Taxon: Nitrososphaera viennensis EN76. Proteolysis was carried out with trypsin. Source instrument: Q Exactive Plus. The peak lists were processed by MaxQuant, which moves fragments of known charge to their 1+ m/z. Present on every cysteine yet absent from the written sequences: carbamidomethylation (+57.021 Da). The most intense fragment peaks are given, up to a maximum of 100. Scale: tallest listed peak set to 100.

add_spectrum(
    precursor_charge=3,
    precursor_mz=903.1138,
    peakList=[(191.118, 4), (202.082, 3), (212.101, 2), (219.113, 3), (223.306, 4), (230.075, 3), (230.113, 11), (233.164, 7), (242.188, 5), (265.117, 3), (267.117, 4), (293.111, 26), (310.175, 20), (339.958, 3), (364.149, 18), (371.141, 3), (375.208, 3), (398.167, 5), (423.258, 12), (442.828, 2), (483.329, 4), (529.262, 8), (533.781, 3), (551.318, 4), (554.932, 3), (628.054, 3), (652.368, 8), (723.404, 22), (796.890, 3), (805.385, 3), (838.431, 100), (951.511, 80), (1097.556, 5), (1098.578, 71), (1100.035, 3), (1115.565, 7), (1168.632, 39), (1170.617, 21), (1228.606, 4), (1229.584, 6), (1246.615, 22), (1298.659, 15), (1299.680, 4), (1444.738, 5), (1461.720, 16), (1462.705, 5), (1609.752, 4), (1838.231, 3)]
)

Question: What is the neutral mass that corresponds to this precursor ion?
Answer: Applying (m/z − 1.00728) × 3 yields 2706.320 Da.

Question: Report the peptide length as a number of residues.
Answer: Length: 23 residues.

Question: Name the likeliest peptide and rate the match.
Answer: LKQLSNDTQSMYEAFIDATQLYK (very high)

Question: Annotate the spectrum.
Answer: 838.43 -> y7, 951.51 -> y8, 1098.58 -> y9, 293.11 -> internal YE, 1246.62 -> b11, 723.40 -> y6, 310.18 -> y2, 364.15 -> internal YEA, 1461.72 -> y12, 1298.66 -> y11, 423.26 -> y3, 230.11 -> internal TQ, 652.37 -> y5, 1115.57 -> b10, 233.16 -> b4-H2O^2, 1229.58 -> b11-NH3, 242.19 -> b2, 1097.56 -> b10-H2O, 551.32 -> y4, 483.33 -> b4, 1228.61 -> b11-H2O, 191.12 -> internal AF-CO, 1609.75 -> b14, 805.39 -> b14^2, 230.08 -> internal ND, 796.89 -> y13^2, 202.08 -> internal SN, 219.11 -> internal AF, 265.12 -> internal YE-CO, 212.10 -> internal TQ-H2O

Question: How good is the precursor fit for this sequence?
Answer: By calculation the m/z is 903.1143, which means an error of -0.6 ppm.